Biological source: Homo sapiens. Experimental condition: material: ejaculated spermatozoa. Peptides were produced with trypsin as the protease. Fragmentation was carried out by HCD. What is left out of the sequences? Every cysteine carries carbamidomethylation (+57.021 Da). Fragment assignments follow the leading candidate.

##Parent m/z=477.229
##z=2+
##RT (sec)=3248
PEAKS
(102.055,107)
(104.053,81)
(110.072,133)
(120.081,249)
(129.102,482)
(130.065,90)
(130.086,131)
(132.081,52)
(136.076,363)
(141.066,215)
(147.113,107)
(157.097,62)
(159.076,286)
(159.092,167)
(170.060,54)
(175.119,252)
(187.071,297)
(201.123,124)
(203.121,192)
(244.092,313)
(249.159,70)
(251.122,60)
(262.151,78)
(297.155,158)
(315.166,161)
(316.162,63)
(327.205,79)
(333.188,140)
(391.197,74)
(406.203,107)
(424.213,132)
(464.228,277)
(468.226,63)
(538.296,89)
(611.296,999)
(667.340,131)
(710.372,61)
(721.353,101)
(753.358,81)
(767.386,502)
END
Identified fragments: Imm-E (102.055) | Imm-M (104.053) | Imm-F (120.081) | int GV-CO (129.102) | int GV (157.097) | a(2) (159.076) | y(1) (175.119) | b(2) (187.071) | b(3) (244.092) | y(2) (262.151) | y(3)-NH3 (316.162) | y(3) (333.188) | y(4) (464.228) | prec-H2O^2 (468.226) | y(5) (611.296) | y(7) (767.386)
What it could be:
  GEGVFMASR: confident, 99%
Modifications: none
Formula: C40H64N12O13S
Monoisotopic mass: 952.4437 Da
Share of listed intensity explained: 59%
Cleavages seen: 7 of 8
Protein's organism: Homo sapiens